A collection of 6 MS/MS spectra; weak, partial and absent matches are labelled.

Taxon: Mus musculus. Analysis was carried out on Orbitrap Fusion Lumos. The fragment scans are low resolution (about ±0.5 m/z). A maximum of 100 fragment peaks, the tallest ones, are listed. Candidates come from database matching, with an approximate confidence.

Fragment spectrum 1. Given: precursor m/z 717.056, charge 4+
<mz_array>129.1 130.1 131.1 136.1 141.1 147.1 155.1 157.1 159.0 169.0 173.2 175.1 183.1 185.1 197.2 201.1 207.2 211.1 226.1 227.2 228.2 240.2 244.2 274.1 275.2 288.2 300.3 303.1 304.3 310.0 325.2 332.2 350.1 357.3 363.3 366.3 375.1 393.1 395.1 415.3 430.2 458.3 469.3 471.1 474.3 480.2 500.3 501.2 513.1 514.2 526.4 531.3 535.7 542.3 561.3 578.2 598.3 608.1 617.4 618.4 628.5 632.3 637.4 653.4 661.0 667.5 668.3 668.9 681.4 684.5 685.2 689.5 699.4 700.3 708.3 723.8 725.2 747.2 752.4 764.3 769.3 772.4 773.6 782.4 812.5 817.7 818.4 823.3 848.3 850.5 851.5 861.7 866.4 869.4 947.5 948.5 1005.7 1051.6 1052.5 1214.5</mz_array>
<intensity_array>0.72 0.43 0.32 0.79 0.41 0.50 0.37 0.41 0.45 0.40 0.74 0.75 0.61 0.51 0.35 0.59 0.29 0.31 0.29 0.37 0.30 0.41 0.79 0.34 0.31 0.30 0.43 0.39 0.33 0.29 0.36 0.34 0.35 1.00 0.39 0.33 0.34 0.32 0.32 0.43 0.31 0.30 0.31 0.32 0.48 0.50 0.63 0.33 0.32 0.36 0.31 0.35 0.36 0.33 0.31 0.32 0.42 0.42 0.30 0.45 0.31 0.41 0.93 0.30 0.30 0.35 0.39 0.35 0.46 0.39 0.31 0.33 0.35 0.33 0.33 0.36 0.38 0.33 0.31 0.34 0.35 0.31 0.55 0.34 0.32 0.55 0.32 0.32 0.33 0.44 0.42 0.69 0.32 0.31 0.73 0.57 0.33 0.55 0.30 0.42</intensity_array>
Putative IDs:
1) SSM(ox)ASSPIS(ph)SISADSFYADIDHHTSR: 0.30
2) SSM(ox)ASSPISS(ph)ISADSFYADIDHHTSR: 0.25
3) SSM(ox)ASS(ph)PISSISADSFYADIDHHTSR: 0.20
4) SS(ph)M(ox)ASSPISSISADSFYADIDHHTSR: 0.10
5) other: 0.15
Positional isomers that this scan does not fully resolve.
Peak assignments (best match): y(5) 637.4; immonium Y 136.1; y(1) or b(2) 175.1; y(15)^2 861.7; y(4) 500.3; y(9) 1051.6; b(5) 480.2; a(2) 147.1; y(10) 1214.5; y(1)-H2O or b(2)-H2O 157.1; y(3) 363.3; y(13)^2 782.4; y(6) 752.4; y(9) iso1 1052.5

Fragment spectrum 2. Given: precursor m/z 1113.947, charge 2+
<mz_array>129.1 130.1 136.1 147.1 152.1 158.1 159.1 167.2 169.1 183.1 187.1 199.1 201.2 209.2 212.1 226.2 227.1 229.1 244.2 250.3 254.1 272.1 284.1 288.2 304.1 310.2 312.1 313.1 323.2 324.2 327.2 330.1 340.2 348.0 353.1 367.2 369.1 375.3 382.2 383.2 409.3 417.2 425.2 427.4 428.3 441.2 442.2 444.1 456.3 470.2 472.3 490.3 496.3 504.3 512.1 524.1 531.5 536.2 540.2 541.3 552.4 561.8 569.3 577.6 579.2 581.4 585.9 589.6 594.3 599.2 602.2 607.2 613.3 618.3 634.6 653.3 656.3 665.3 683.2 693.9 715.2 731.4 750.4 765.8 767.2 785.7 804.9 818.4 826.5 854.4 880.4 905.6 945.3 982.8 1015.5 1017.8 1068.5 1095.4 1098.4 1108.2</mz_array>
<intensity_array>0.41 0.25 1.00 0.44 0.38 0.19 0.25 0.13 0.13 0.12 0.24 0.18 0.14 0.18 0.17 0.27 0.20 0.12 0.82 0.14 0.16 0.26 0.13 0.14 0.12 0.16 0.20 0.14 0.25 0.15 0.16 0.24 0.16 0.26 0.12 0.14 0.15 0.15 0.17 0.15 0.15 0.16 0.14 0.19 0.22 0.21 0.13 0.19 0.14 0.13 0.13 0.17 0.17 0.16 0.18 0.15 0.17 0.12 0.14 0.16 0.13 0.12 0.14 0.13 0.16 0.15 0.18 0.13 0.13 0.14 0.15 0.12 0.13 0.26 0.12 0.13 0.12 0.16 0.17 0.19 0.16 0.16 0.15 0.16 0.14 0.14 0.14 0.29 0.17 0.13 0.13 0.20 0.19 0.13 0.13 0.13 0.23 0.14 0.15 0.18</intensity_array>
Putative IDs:
1) S(ph)VASNQSEM(ox)EYSSLQDMPK: 0.45
2) SVAS(ph)NQSEM(ox)EYSSLQDMPK: 0.40
3) SVASNQS(ph)EM(ox)EYSSLQDMPK: 0.15
Positional isomers that this scan does not fully resolve.
Peak assignments (best match): immonium Y 136.1; y(2) 244.2; y(1) 147.1; y(1)-H2O 129.1; y(7) 818.4; y(2)-H2O 226.2; y(5) 618.3; y(9) 1068.5; b(5)-H3PO4 441.2; y(4) 490.3; y(6) 731.4; b(4)-H3PO4 327.2; a(3) 310.2; y(3) 375.3; b(4) 425.2; b(6)-H3PO4 569.3; b(2)-H3PO4 169.1; b(7)-H3PO4 656.3

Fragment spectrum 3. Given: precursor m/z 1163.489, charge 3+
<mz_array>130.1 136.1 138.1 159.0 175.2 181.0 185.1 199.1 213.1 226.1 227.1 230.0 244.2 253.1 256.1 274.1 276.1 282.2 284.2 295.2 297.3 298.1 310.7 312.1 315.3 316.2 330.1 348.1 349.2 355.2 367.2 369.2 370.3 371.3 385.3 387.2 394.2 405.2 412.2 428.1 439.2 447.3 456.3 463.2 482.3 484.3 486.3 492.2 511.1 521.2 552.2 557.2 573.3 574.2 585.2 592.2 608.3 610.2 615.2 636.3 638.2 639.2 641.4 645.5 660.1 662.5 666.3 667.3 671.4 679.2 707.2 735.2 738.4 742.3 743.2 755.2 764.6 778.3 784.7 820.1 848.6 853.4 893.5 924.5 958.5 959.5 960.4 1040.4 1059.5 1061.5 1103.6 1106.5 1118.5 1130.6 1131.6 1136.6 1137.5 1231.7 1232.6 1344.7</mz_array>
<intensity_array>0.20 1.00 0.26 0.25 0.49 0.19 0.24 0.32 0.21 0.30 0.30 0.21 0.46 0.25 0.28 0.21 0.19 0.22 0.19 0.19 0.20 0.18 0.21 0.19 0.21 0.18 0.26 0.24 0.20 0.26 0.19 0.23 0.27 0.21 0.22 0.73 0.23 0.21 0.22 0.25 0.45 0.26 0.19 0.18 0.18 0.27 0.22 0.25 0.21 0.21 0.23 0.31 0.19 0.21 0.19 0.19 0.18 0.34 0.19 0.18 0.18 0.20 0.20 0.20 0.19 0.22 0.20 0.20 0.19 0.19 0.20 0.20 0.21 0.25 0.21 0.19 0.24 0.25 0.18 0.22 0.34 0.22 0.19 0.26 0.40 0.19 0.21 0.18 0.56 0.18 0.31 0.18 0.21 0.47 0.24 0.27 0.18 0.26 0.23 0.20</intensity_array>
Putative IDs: no reliable match

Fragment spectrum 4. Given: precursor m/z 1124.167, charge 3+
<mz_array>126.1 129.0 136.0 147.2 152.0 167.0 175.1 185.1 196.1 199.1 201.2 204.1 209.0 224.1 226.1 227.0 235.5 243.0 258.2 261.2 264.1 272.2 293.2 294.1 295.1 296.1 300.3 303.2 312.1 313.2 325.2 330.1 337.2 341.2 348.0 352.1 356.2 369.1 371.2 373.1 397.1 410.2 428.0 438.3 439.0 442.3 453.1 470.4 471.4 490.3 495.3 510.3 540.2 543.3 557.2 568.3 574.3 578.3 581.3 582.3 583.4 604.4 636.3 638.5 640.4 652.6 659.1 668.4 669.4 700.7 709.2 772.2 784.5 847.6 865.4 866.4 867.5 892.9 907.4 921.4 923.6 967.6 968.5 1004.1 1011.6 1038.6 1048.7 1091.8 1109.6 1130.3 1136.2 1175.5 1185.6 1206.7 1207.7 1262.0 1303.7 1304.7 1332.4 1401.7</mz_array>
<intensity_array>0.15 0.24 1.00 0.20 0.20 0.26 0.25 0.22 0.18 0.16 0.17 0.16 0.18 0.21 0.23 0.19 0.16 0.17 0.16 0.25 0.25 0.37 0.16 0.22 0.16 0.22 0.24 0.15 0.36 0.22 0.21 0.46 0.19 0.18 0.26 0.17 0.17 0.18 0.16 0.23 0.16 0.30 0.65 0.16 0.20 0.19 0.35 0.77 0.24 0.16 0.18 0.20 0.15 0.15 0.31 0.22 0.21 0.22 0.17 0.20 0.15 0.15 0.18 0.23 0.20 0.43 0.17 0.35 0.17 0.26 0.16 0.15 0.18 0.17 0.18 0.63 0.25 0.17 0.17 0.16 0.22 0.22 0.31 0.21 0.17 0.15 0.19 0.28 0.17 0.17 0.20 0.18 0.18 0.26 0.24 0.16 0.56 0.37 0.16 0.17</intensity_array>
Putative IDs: unknown

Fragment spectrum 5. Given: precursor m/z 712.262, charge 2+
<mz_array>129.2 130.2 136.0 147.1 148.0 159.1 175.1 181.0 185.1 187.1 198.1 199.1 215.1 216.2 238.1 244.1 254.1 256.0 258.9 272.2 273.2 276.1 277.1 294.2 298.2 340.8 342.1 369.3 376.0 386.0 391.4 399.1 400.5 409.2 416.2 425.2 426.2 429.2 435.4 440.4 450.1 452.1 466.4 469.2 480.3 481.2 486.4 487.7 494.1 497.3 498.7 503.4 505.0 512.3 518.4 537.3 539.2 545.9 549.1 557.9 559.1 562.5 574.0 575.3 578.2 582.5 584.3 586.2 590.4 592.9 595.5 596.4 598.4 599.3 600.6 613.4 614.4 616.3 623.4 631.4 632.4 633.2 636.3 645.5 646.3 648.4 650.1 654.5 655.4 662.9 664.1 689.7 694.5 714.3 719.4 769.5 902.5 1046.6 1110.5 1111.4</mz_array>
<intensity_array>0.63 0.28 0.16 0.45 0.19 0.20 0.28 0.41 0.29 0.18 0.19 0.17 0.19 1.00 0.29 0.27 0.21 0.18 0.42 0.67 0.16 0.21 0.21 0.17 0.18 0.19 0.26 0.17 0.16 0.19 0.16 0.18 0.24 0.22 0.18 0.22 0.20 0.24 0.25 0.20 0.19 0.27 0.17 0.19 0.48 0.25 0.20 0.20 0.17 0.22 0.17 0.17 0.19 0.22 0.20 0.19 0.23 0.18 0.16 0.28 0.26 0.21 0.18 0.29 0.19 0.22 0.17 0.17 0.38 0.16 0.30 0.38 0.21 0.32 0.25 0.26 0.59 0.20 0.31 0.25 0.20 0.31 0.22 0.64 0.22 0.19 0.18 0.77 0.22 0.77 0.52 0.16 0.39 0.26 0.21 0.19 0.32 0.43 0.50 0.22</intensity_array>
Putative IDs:
1) SQGS(ph)TSNSDWM(ox)K: 0.30
2) SQGSTS(ph)NSDWM(ox)K: 0.25
3) SQGST(ph)SNSDWM(ox)K: 0.20
4) SQGSTSNS(ph)DWM(ox)K: 0.20
Positional isomers that this scan does not fully resolve.
Peak assignments (best match): b(2) 216.2; precursor-H3PO4^2 662.9; y(1)-H2O 129.2; y(10)-H3PO4 1110.5; y(3) 480.3; y(1) 147.1; y(4) 595.5; b(4)-H3PO4 342.1; y(10)-H3PO4 iso1 1111.4; y(2)-H2O 276.1; immonium W 159.1; b(2)-H2O 198.1; b(3)-NH3 256.0; y(2) 294.2

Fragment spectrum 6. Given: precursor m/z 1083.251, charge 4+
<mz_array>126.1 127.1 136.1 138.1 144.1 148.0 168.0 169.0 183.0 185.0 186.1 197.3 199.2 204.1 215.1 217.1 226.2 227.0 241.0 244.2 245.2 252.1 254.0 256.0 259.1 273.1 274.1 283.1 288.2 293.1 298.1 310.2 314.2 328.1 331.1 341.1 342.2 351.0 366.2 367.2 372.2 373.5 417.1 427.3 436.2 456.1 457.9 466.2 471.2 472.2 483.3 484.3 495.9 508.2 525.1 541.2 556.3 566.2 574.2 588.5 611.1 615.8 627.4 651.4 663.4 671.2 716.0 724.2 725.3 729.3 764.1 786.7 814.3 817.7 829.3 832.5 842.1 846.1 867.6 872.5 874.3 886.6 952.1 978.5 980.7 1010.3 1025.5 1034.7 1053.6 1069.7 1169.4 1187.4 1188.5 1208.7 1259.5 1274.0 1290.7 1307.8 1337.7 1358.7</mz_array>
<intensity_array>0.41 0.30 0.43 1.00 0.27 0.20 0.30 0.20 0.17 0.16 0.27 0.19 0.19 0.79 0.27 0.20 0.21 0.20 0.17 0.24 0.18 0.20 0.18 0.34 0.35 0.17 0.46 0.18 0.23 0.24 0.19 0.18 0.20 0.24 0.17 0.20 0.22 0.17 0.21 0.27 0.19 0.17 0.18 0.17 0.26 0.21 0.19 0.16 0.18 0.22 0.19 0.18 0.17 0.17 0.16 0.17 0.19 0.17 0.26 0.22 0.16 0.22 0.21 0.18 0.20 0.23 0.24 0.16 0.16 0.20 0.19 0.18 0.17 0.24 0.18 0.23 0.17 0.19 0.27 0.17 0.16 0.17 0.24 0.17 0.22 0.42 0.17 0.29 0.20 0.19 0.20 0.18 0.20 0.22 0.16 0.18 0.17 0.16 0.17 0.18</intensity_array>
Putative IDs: unknown